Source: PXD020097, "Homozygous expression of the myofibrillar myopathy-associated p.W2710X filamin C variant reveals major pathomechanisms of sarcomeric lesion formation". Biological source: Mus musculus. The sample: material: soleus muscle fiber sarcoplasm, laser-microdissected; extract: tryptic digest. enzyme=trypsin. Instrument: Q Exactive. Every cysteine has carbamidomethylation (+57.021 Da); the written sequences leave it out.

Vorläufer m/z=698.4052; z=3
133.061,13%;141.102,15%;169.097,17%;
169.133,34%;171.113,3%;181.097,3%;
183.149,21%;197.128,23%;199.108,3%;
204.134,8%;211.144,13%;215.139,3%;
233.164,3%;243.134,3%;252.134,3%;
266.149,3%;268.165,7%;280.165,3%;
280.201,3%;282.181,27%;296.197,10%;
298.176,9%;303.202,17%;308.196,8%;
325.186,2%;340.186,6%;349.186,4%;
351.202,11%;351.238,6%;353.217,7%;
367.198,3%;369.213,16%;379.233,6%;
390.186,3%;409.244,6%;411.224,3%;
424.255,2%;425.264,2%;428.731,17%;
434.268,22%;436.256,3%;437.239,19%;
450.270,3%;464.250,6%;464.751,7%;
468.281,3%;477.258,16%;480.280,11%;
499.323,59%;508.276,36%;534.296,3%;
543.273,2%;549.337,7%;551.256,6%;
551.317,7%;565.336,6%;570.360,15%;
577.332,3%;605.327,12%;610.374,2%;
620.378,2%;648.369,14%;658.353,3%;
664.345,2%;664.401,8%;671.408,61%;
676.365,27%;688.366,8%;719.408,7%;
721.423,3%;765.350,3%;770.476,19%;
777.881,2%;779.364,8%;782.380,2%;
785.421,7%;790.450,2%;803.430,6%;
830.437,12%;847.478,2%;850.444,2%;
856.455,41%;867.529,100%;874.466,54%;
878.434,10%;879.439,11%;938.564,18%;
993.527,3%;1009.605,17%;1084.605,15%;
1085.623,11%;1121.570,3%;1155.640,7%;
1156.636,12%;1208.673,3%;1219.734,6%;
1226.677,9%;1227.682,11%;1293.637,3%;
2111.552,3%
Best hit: APPIEPAPTPIAAPVTAPVVGK
Assignment confidence: secure
Mods: none; Chemical formula: C98H161N23O27; Theoretical neutral mass: 2092.1932 Da; Intensity explained: 80%; From protein: Titin (Ttn, A2ASS6); Protein positions: 12824-12845; Protein's organism: Mus musculus; Residues whose order the peaks leave open: A1-P2, P8-T9, P10-I11, P18-V19, G21-K22
Marked peaks: a2 (141.10); b2 (169.10); int. PV-CO (169.13); int. PT-CO (171.11); int. PT-H2O (181.10); int. PI-CO (183.15); int. PV (197.13); int. PT (199.11); y2 (204.13); int. PI (211.14); int. IE-CO (215.14); int. IE (243.13); b3 (266.15); int. APV (268.17); int. PVT-H2O (280.17); int. PIA (282.18); int. PVV (296.20); int. PVT (298.18); y3 (303.20); int. PPI (308.20); int. PIE (340.19); a4 (351.24); int. PIAA (353.22); int. PAPT (367.20); int. APVT (369.21); b4 (379.23); int. PTPI (409.24); int. IEPA (411.22); y9-H2O^2+ (425.26); y9^2+ (434.27); int. PPIE (437.24); int. PIAAP (450.27); int. PAPTP (464.25); a5 (480.28); y5 (499.32); b5 (508.28); int. PPIEP (534.30); int. PIAAPV (549.34); int. PTPIAA (551.32); int. PVTAPV (565.34); y6 (570.36); a6 (577.33); b6 (605.33); y13^2+ (610.37); a7 (648.37); b7-H2O (658.35); y7 (671.41); b7 (676.37); y8 (770.48); b9-H2O (856.46); y9 (867.53); b9 (874.47); y10 (938.56); y11 (1009.61); b11 (1084.61); b12 (1155.64); b13-H2O (1208.67); y13 (1219.73); b13 (1226.68); b13 isotope (1227.68)